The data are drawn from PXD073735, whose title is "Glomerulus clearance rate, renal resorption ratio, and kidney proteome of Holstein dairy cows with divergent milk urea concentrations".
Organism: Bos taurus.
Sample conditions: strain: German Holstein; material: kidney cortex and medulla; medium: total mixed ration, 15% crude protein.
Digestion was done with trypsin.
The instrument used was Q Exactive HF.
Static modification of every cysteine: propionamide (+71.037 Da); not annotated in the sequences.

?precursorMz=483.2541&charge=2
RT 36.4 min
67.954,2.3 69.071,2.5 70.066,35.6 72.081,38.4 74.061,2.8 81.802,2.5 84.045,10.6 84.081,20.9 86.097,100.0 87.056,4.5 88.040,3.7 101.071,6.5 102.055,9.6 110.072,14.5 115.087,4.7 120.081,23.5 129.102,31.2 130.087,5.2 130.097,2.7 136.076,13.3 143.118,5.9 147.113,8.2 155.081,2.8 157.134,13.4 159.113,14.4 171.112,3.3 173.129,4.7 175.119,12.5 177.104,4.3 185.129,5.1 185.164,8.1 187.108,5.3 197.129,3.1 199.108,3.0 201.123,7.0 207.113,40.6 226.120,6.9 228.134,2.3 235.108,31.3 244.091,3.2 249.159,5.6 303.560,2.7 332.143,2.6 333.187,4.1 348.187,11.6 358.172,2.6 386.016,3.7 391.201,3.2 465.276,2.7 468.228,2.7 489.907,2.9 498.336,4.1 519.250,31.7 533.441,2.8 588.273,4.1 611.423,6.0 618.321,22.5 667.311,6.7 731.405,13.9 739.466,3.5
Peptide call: SFLVGESAR (confidence 95%)
Share of listed intensity explained: 53%; Bonds covered: 5 of 8; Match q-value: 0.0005; Protein: Peroxisomal acyl-coenzyme A oxidase 1 (ACOX1, Q3SZP5); Position in protein: 283-291
Fragment matches: 72.081 = imm V, 84.045 = imm E-H2O, 86.097 = imm L/I, 102.055 = imm E, 120.081 = imm F, 175.119 = y1, 207.113 = a2, 235.108 = b2, 333.187 = y3, 348.187 = b3, 519.250 = y5, 618.321 = y6, 731.405 = y7